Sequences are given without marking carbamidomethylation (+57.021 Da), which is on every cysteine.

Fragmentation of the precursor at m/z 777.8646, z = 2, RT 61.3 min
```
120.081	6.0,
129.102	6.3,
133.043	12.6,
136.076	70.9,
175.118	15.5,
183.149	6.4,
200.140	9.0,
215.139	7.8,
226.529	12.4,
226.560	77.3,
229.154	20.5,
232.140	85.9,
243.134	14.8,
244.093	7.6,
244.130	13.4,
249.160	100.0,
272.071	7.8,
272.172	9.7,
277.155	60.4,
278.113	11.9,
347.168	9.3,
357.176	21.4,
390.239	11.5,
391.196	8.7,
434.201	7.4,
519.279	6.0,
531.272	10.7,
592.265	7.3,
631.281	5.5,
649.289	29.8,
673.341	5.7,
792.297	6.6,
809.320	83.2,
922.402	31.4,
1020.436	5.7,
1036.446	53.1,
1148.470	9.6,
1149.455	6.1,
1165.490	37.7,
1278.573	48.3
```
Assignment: YILENICGGTSN(+0.98)GR
Confidence: 99%
PTMs: deamidation on N12
Formula: C64H103N19O24S
Intensity explained: 77%
Bonds covered: 11 of 13
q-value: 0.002
Protein: 4Fe-4S dicluster domain-containing protein (CBS1_01715, A0ABX5QUE9)
Measured neutral mass: 1553.715 Da
Order not shown by the fragments: Y1-I2, G9-T10
Marked peaks:
```
120.081	6.0 (unassigned),
129.102	6.3 (unassigned),
133.043	12.6 (Imm-C(cam)),
136.076	70.9 (Imm-Y),
175.118	15.5 (y1),
183.149	6.4 (unassigned),
200.140	9.0 (unassigned),
215.139	7.8 (int. LE-CO),
226.529	12.4 (unassigned),
226.560	77.3 (unassigned),
229.154	20.5 (unassigned),
232.140	85.9 (y2),
243.134	14.8 (int. LE),
244.093	7.6 (int. EN),
244.130	13.4 (unassigned),
249.160	100.0 (a2),
272.071	7.8 (unassigned),
272.172	9.7 (unassigned),
277.155	60.4 (b2),
278.113	11.9 (unassigned),
347.168	9.3 (y3),
357.176	21.4 (int. LEN),
390.239	11.5 (b3),
391.196	8.7 (unassigned),
434.201	7.4 (y4),
519.279	6.0 (b4),
531.272	10.7 (unassigned),
592.265	7.3 (y6),
631.281	5.5 (y7-H2O),
649.289	29.8 (y7),
673.341	5.7 (unassigned),
792.297	6.6 (y8-NH3),
809.320	83.2 (y8),
922.402	31.4 (y9),
1020.436	5.7 (unassigned),
1036.446	53.1 (y10),
1148.470	9.6 (y11-NH3),
1149.455	6.1 (unassigned),
1165.490	37.7 (y11),
1278.573	48.3 (y12)
```

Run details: Source organism: Fervidobacterium changbaicum. Proteolysis was carried out with trypsin. The data come from Orbitrap Exploris 480.